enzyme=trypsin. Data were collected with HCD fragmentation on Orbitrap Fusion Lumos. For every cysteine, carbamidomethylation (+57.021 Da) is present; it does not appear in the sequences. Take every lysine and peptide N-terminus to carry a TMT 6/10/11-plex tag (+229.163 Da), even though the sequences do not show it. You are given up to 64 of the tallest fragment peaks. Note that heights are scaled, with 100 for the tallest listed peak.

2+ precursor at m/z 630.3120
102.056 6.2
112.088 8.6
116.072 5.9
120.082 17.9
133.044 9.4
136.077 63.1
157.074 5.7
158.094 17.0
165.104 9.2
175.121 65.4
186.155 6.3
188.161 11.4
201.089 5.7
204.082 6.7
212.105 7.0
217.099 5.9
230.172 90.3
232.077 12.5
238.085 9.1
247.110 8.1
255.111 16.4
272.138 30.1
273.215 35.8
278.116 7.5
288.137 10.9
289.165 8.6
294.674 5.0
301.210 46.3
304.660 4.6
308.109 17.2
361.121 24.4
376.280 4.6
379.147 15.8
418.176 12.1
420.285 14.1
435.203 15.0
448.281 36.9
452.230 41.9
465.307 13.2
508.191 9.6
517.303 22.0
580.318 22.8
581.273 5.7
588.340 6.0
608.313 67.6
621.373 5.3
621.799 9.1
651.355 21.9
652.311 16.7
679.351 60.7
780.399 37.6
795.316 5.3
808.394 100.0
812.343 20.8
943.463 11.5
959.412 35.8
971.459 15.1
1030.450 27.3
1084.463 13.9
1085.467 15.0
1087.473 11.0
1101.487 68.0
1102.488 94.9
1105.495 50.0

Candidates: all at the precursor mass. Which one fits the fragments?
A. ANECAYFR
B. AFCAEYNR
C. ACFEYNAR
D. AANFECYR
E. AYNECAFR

AFCAEYNR, labeled B.

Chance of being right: 0.99
Interpreted peaks:
102.056  immonium E
112.088  immonium R-17
120.082  immonium F
133.044  immonium C(cam)
136.077  immonium Y
158.094  y1-17
175.121  y1
201.089  AE internal
204.082  CA-28 internal
230.172  cleaved tag
232.077  CA internal
272.138  y2-17
273.215  a1
278.116  YN internal
289.165  y2
301.210  b1
308.109  FC internal
361.121  CAE internal
379.147  FCA internal
420.285  a2
435.203  y3-17
448.281  b2
452.230  y3
508.191  FCAE internal
580.318  a3
581.273  y4
608.313  b3
621.799  prec-17^2
651.355  a4
652.311  y5
679.351  b4
780.399  a5
795.316  y6-17
808.394  b5
812.343  y6
943.463  a6
959.412  y7
971.459  b6